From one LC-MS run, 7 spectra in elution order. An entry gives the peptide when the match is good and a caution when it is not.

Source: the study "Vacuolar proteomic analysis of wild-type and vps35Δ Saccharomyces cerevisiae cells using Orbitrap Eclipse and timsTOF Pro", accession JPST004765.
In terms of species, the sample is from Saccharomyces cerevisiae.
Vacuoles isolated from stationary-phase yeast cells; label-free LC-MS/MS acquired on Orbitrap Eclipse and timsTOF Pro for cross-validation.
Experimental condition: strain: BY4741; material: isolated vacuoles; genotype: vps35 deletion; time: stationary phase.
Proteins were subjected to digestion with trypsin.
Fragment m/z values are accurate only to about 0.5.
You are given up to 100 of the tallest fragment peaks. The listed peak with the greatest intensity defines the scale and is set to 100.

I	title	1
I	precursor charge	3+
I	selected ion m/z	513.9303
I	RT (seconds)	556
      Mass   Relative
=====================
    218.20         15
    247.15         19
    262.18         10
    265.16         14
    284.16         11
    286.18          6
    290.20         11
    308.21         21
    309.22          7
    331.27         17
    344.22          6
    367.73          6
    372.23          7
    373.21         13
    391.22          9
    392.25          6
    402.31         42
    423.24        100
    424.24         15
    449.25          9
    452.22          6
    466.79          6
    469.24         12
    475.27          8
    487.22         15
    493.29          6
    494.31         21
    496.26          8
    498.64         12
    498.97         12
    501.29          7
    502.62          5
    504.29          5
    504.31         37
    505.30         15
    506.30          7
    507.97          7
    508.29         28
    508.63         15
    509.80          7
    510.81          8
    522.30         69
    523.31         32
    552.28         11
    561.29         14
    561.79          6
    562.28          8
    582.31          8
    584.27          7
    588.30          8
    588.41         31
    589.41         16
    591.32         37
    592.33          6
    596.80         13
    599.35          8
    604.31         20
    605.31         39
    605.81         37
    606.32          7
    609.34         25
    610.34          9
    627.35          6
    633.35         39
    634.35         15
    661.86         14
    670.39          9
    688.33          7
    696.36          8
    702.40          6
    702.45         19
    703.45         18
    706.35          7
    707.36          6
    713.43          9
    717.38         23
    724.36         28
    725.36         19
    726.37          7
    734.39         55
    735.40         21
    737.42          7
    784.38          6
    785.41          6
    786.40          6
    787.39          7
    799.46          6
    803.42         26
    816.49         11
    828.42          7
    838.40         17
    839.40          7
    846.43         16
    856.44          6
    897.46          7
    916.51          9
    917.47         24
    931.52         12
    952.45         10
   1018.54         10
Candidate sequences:
- HGIDVSDNNK[+58.0055]ALAK (leaning)
Peak annotations: {"423.24": "b4", "522.30": "b5", "402.31": "y4", "605.31": "b11++", "504.31": "b5-H2O", "591.32": "b6-H2O", "523.31": "b5 isotope", "588.41": "y5", "508.29": "precursor-H2O+++", "724.36": "b7", "609.34": "b6", "494.31": "a5", "308.21": "b3", "702.45": "y6", "838.40": "b8", "331.27": "y3", "505.30": "b5-H2O isotope", "424.24": "b4 isotope", "218.20": "y2", "661.86": "b12++", "931.52": "y8", "816.49": "y7", "290.20": "b3-H2O", "1018.54": "y9", "952.45": "b9", "610.34": "b6 isotope", "839.40": "b8 isotope", "706.35": "b7-H2O", "799.46": "y7-NH3", "592.33": "b6-H2O isotope"}

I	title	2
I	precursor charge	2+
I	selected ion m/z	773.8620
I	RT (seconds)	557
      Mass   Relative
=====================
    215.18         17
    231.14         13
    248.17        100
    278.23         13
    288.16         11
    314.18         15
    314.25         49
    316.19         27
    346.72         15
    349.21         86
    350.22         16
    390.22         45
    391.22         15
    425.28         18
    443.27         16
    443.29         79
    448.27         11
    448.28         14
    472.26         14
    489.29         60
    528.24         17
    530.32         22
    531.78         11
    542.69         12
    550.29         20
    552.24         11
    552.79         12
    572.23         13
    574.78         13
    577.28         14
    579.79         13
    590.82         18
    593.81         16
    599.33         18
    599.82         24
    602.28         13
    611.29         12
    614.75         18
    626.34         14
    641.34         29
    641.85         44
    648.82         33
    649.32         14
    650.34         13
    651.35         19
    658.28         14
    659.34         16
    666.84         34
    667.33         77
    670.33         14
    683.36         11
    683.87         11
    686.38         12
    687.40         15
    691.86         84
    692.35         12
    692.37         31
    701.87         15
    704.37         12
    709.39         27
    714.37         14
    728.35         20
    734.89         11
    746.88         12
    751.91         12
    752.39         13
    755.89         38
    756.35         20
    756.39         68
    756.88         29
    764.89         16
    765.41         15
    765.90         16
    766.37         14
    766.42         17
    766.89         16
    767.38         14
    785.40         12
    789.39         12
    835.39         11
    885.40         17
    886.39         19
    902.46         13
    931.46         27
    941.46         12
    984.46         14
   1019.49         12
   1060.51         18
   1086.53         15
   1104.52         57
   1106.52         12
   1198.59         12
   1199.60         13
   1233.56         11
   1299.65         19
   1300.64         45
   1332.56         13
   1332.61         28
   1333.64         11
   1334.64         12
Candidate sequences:
- TIVESSSEHEVTTQ (confident)
Peak annotations: {"248.17": "y2", "349.21": "y3", "443.29": "b4", "1104.52": "y10", "314.25": "b3", "666.84": "y12++", "1332.61": "y12", "530.32": "b5", "1299.65": "b12", "599.33": "b6-H2O", "425.28": "b4-H2O", "215.18": "b2", "350.22": "y3 isotope", "764.89": "precursor-H2O++", "1086.53": "y10-H2O", "714.37": "y6", "448.28": "y4", "577.28": "y5", "231.14": "y2-NH3", "1198.59": "b11", "552.79": "y10++", "704.37": "b7", "686.38": "b7-H2O", "1233.56": "y11", "1333.64": "y12 isotope"}

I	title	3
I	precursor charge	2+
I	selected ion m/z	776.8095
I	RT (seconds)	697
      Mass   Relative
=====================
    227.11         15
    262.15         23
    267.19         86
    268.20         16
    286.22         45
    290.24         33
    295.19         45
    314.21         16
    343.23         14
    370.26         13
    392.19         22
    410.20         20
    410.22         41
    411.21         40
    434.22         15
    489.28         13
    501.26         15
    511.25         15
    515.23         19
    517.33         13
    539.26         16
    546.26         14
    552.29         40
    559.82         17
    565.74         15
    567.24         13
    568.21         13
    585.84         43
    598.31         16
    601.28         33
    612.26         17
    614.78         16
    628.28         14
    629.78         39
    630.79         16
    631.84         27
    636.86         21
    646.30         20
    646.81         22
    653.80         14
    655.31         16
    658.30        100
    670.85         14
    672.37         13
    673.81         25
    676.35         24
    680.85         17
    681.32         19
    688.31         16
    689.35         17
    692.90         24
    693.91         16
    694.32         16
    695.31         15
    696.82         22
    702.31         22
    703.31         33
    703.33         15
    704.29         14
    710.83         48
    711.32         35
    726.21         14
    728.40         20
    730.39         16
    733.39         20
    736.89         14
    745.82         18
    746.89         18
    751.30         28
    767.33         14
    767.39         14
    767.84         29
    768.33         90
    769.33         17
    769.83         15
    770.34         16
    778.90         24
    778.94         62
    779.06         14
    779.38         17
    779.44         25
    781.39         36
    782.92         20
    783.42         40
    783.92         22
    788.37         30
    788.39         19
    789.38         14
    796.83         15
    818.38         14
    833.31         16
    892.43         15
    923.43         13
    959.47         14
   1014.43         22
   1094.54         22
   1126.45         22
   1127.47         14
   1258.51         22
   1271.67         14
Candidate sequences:
- FFDENNQGHMAEN (confident)
Peak annotations: {"658.30": "y6", "267.19": "a2", "710.83": "b12++", "295.19": "b2", "410.22": "b3", "629.78": "y11++", "601.28": "y5", "703.31": "y12++", "767.84": "precursor-H2O++", "262.15": "y2", "1014.43": "y9", "1258.51": "y11", "392.19": "b3-H2O", "539.26": "b4", "511.25": "a4", "767.33": "b6"}

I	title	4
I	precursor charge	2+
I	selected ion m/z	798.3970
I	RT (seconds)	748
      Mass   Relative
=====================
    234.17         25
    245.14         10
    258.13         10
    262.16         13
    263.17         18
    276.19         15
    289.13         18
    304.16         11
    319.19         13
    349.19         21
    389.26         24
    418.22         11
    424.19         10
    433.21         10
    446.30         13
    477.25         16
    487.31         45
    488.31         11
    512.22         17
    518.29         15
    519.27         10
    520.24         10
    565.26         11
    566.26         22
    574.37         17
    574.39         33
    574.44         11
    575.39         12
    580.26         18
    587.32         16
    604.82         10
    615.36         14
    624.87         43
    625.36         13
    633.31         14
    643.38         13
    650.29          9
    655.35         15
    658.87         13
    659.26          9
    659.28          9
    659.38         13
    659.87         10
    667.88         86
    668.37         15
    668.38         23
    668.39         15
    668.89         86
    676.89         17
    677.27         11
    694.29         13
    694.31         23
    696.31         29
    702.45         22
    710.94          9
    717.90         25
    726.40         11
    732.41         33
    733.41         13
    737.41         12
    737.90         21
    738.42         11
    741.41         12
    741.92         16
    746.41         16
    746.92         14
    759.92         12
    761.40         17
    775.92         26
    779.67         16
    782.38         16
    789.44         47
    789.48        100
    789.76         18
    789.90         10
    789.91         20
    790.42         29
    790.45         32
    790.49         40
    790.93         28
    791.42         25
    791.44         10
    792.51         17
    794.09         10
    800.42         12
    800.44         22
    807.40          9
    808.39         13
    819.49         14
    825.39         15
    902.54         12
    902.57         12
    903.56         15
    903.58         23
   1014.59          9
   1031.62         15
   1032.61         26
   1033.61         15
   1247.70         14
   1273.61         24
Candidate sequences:
- NFSSEELSQK[+57.0215]LEK (leaning)
Peak annotations: {"667.88": "y11++", "574.39": "y4", "732.41": "y12-H2O++", "234.17": "a2", "389.26": "y3", "694.31": "b6", "702.45": "y5", "349.19": "b3", "276.19": "y2", "1031.62": "y8", "1247.70": "y10", "262.16": "b2", "902.54": "y7", "741.41": "y12++", "565.26": "b5", "418.22": "b4-H2O", "677.27": "b6-NH3", "258.13": "y2-H2O", "245.14": "b2-NH3", "1014.59": "y8-NH3", "807.40": "b7"}

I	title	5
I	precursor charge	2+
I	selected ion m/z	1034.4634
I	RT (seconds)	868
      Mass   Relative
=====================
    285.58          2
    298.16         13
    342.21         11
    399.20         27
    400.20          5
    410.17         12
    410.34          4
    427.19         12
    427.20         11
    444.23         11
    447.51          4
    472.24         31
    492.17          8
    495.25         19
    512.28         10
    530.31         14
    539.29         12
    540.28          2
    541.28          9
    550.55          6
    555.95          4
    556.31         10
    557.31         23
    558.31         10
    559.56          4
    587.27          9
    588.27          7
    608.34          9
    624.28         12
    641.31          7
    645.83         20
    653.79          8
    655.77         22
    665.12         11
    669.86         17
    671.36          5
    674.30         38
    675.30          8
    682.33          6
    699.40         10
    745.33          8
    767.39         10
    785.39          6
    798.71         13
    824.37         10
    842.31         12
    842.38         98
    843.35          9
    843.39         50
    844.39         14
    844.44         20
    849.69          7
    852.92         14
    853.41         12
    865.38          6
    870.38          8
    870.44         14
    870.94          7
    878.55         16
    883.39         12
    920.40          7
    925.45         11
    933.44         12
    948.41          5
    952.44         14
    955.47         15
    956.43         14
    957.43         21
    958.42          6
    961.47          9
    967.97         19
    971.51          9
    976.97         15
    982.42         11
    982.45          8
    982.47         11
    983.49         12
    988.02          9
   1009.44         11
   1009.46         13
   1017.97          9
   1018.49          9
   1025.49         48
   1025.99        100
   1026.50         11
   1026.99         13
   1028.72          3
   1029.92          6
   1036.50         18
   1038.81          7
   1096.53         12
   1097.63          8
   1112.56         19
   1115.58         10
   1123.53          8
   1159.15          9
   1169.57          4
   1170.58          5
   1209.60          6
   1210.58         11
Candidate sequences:
- QSNNINNDVLNPASDMHGQ (confident)
Peak annotations: {"842.38": "y8", "1025.49": "precursor-H2O++", "674.30": "y6", "472.24": "y4", "557.31": "b5", "1112.56": "b10", "956.43": "y9", "539.29": "b5-H2O", "883.39": "b8-NH3", "427.19": "b4-NH3", "444.23": "b4", "982.47": "b9-NH3", "824.37": "y8-H2O", "699.40": "y13++", "558.31": "b5 isotope", "767.39": "b7-H2O", "843.35": "y8 isotope", "587.27": "y5", "745.33": "y7", "675.30": "y6 isotope", "1209.60": "b11-NH3", "785.39": "b7", "671.36": "b6", "540.28": "b5-NH3"}

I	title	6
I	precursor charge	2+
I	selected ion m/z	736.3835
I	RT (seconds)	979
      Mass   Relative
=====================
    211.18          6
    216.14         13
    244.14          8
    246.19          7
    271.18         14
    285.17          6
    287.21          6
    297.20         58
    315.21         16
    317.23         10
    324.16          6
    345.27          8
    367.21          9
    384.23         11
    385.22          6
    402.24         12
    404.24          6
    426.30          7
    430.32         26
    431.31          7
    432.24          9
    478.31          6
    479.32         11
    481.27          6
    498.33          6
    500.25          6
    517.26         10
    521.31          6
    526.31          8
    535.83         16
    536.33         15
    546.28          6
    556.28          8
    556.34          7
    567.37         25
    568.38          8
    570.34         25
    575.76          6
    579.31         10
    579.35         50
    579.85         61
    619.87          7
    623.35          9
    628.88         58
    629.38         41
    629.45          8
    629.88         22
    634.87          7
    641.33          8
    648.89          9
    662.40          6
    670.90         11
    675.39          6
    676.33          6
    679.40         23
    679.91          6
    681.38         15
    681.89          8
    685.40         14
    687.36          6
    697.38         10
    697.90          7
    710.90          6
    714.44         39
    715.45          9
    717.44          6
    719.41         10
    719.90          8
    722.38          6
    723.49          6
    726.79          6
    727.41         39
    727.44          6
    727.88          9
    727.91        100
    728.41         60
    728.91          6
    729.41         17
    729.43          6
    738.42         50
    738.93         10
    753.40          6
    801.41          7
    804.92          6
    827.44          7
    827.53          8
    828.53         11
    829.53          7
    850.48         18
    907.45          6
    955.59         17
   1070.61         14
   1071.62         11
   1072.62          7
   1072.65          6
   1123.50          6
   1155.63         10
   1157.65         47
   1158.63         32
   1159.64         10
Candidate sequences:
- NTVSN[+0.9840]GALFHIAAR (confident)
Peak annotations: {"628.88": "y12++", "297.20": "b3-H2O", "579.35": "y11++", "1157.65": "y11", "714.44": "y6", "727.41": "precursor-H2O++", "1158.63": "y11 isotope", "430.32": "y4", "567.37": "y5", "679.40": "y13++", "955.59": "y9", "315.21": "b3", "535.83": "y10++", "1070.61": "y10", "216.14": "b2", "402.24": "b4", "1071.62": "y10 isotope", "384.23": "b4-H2O", "317.23": "y3", "517.26": "b5", "697.38": "y6-NH3", "1155.63": "b11", "715.45": "y6 isotope", "568.38": "y5 isotope", "556.28": "b6-H2O", "827.53": "y7", "431.31": "y4 isotope", "246.19": "y2", "478.31": "y9++", "287.21": "a3", "546.28": "a6", "500.25": "b5-NH3"}

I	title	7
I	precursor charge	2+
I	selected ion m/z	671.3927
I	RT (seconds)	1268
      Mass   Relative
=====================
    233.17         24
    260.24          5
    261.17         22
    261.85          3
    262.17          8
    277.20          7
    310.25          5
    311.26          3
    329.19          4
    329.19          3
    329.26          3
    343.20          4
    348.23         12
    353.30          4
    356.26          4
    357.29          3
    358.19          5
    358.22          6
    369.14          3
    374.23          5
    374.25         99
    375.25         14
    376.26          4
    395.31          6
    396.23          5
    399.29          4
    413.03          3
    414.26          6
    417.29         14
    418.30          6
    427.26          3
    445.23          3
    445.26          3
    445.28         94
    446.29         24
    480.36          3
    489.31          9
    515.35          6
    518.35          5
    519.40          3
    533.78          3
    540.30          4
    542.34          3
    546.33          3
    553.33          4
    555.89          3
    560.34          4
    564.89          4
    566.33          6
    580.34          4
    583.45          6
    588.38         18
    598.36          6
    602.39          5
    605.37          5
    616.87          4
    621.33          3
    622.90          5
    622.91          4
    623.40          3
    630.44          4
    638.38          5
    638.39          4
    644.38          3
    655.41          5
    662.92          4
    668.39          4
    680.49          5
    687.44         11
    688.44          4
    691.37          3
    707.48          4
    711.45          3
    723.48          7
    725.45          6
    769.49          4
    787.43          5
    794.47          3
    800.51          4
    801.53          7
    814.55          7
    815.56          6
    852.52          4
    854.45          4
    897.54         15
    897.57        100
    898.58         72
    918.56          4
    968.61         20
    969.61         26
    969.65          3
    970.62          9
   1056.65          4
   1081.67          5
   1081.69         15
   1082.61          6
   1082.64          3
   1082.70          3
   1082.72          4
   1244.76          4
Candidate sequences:
- PYLAPLVVNDLK (confident)
Peak annotations: {"897.57": "y8", "374.25": "b3", "445.28": "b4", "898.58": "y8 isotope", "233.17": "a2", "446.29": "b4 isotope", "261.17": "b2", "968.61": "y9", "588.38": "y5", "1081.69": "y10", "375.25": "y3", "417.29": "a4", "687.44": "y6", "489.31": "y4", "358.22": "y3-NH3", "260.24": "y2", "655.41": "b6", "800.51": "y7", "1244.76": "y11", "376.26": "y3 isotope", "688.44": "y6 isotope", "356.26": "b3-H2O", "542.34": "b5", "1082.64": "b10", "427.26": "b4-H2O"}